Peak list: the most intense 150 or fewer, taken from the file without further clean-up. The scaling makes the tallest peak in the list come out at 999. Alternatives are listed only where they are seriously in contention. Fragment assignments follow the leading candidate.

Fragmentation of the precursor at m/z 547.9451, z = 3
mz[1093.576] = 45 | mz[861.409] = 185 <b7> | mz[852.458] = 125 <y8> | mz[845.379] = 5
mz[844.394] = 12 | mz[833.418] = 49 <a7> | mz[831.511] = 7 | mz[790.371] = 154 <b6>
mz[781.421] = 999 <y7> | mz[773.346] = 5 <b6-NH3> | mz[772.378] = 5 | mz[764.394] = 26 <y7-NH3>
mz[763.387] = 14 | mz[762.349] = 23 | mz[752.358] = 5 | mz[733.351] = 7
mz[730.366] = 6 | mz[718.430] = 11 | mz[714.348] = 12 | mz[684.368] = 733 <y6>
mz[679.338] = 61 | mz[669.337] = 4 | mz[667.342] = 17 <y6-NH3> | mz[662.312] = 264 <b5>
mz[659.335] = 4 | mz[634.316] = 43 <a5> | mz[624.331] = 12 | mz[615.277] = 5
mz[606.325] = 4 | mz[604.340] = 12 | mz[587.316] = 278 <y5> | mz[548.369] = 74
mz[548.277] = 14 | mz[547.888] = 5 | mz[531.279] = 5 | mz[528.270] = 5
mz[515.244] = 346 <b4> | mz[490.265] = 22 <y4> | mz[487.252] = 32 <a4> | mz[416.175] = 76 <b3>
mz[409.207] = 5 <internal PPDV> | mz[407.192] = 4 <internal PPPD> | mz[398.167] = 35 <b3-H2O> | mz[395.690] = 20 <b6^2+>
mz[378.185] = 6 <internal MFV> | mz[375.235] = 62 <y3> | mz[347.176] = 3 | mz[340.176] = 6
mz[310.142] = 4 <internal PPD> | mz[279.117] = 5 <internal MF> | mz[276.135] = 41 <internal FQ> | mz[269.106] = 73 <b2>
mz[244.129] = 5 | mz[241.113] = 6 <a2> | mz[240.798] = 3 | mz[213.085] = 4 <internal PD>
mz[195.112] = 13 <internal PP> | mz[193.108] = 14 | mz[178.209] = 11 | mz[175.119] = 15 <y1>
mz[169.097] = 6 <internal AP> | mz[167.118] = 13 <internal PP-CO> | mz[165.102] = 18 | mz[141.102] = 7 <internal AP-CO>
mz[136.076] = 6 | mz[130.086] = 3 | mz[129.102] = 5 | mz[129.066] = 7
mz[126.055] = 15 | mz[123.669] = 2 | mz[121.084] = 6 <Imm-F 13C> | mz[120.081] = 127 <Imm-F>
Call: HMFVFQAPPPDVTR
Est. probability: 99%
Modified residues: none
Error: +0.1 ppm
Explained intensity: 89%
Measured neutral mass: 1640.813 Da
Residues the ladder does not order: H1-M2, V12-T13

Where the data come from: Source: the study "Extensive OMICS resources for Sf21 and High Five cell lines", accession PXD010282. The study covers Spodoptera frugiperda and Trichoplusia ni. Recorded for this sample: strain: High Five; material: cells; extract: tryptic peptides, high pH reversed-phase prefractionated; method: MaxQuant Andromeda peak list, HCD FTMS. The proteins had been digested by trypsin. Where isotope peaks gave a fragment's charge, it was converted to its singly charged m/z.